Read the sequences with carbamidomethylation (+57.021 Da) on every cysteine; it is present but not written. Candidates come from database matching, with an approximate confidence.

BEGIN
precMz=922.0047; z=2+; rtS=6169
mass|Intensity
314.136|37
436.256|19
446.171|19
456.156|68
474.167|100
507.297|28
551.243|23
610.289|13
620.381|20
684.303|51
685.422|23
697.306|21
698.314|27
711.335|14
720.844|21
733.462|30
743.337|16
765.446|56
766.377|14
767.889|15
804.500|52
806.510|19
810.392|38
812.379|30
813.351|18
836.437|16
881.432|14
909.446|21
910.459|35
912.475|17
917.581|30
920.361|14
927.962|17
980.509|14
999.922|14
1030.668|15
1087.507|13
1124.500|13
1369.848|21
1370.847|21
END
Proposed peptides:
* DPLCPTELLALLAFAAK [0.99]
Modifications: only the fixed ones | Calculated monoisotopic mass: 1841.9961 Da | Mass error: -0.7 ppm | Explained intensity: 28% | Backbone bonds with an ion: 8 of 16 | Residues whose order the peaks leave open: D1-T6, F14-K17
Identified fragments:
436.256: y4
507.297: y5
620.381: y6
684.303: b6
698.314: internal PLCPTE
733.462: y7
804.500: y8
813.351: b7
917.581: y9
1030.668: y10

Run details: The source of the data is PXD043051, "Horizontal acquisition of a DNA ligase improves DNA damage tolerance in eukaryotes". The sample was obtained from Adineta vaga. Conditions of this sample: material: whole animal soluble protein extract. Cleaved with trypsin. Data were collected on timsTOF Pro.